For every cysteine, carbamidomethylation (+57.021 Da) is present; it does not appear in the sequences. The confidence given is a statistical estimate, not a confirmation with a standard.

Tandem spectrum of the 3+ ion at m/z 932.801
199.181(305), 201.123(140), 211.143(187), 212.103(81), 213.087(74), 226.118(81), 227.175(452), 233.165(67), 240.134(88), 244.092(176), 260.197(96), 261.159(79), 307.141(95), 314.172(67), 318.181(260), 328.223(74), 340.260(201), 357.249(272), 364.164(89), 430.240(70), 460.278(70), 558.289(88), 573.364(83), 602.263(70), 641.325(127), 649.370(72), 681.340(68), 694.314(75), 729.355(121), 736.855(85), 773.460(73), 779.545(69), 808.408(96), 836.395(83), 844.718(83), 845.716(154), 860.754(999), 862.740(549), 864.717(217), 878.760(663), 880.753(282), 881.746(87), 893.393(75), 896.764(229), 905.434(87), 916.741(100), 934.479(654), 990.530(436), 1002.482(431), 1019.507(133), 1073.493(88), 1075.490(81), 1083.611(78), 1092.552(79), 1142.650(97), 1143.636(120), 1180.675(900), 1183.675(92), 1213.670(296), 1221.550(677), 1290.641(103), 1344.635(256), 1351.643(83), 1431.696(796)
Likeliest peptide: LILITPPPLCEAAWAQECLQQGCK
Assignment confidence: 0.70
Alternative assignments: FLGPNVMEDQDLREIGISDAQHRR (prob. 0.10); anything else (prob. 0.20)
Observed mass: 2795.381 Da
Annotation (best match):
1221.550,y10
227.175,b2
199.181,a2
340.260,b3
307.141,y2
364.164,y3
1073.493,y18^2+
893.393,y7
602.263,y10-H2O^2+

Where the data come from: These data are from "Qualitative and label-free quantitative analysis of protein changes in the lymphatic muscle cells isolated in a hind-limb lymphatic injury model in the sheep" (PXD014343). Taxonomy: Ovis aries. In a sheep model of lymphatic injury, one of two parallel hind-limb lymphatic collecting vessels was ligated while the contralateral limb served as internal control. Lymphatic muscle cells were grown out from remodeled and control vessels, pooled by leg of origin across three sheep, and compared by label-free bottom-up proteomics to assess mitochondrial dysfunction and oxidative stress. Recorded for this sample: material: primary lymphatic muscle cells (cultured); medium: DMEM high glucose with 10% fetal bovine serum; pooling: cells pooled from three sheep by leg of origin. The protease here was trypsin. MS instrument: Q Exactive.